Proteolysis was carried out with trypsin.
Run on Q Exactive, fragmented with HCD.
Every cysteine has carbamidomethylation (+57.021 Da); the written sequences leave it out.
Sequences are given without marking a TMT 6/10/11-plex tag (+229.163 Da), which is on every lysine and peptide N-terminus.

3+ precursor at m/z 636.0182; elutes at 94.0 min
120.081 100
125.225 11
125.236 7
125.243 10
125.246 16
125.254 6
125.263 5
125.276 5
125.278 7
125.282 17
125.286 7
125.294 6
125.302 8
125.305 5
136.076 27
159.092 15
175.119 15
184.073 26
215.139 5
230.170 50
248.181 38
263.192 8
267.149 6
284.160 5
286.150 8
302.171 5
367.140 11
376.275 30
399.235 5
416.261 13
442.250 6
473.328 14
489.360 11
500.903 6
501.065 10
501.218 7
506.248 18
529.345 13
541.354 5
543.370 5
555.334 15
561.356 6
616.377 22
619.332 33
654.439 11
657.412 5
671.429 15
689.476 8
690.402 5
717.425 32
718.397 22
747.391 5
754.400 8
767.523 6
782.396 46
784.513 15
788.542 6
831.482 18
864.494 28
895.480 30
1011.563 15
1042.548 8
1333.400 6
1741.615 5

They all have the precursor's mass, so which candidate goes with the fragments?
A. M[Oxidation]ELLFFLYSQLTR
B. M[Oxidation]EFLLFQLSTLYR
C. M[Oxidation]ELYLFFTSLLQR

C, namely M[Oxidation]ELYLFFTSLLQR. Matched b and y ions: 3 for A, 2 for B and 12 for C.

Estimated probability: 99%
Peak identities: y1 +R (175.119), y3 +LQ (416.261), y4 +L (529.345), y5 +S (616.377), y6 +T (717.425), y7 +F (864.494), y8 +F (1011.563), b2 +M[Oxidation]E (506.248), b3 +L (619.332), b4 +Y (782.396), b5 +L (895.480), b6 +F (1042.548), y2-17 (286.150), y3-17 (399.235), b2-64 (442.250), b3-64 (555.334), b4-64 (718.397), b5-64 (831.482), a4 (754.400), int(TSL-18) (284.160), int(TSL) (302.171), Imm-F (120.081), Imm-Y (136.076), cleaved tag (230.170)